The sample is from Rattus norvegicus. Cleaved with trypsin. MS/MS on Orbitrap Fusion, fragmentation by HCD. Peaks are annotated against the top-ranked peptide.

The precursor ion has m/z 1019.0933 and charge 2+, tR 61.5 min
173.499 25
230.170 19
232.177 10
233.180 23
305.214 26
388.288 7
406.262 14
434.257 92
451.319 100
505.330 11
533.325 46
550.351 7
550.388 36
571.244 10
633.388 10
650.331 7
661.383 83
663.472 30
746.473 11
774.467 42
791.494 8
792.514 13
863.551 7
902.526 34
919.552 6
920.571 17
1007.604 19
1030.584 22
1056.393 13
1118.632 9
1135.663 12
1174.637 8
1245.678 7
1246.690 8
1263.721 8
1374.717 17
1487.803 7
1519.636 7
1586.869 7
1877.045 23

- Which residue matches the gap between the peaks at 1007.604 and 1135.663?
  Taking the difference yields 128.059, in agreement with glutamine (Q), residue mass 128.059.

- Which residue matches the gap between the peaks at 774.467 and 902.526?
  A gap of 128.059 fits glutamine (Q), residue mass 128.059.

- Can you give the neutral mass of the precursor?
  By the relation M = (m/z − 1.00728) × 2, M is 2036.172 Da.

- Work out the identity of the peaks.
  y1 at 451.319; y2 at 550.388; y3 at 663.472; y4 at 792.514; y5 at 863.551; y6 at 920.571; y7 at 1007.604; y8 at 1135.663; y9 at 1263.721; b1 at 434.257; b2 at 533.325; b3 at 661.383; b4 at 774.467; b5 at 902.526; b6 at 1030.584; b8 at 1174.637; b9 at 1245.678; b10 at 1374.717; b11 at 1487.803; b12 at 1586.869; y8-NH3 at 1118.632; y9-NH3 at 1246.690; a1 at 406.262; a2 at 505.330; a3 at 633.388; a4 at 746.473; whole tag at 305.214

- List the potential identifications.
  1. [TMTpro]-EVQLQQSGAELVK[TMTpro], probability 99%

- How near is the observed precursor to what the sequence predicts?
  The computed m/z is 1019.0954; the error is therefore -2.1 ppm.